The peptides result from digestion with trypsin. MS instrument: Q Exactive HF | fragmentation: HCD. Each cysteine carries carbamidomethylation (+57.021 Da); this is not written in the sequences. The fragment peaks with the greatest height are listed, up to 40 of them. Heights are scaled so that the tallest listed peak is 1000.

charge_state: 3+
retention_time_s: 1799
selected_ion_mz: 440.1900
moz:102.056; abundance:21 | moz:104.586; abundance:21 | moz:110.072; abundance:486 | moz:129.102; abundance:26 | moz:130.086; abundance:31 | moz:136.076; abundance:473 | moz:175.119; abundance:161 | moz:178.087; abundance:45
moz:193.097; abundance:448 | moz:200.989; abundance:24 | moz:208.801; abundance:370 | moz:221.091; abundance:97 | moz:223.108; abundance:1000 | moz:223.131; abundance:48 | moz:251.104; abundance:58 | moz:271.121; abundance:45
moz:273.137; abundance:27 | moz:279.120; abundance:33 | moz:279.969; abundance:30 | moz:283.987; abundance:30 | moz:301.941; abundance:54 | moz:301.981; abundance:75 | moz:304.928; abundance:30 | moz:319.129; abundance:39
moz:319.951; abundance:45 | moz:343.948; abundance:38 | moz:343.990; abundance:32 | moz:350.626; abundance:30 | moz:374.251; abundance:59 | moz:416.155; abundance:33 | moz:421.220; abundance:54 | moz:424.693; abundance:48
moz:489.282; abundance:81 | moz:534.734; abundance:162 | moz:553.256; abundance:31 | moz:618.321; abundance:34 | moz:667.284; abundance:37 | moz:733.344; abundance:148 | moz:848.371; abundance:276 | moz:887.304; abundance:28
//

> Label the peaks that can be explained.
175.119 y1, 374.251 y3, 489.282 y4, 618.321 y5, 733.344 y6, 848.371 y7, 424.693 y7^2, 534.734 y9^2, 251.104 b2, 223.108 a2, 193.097 internal YG-CO, 221.091 internal YG, 102.056 immonium E, 136.076 immonium Y

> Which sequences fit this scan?
SYGYDDEDAKR
Certainty: very strong

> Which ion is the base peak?
The ion a2 gives the peak at m/z 223.108; it corresponds to the first 2 residues (SY), charge 1+, minus CO.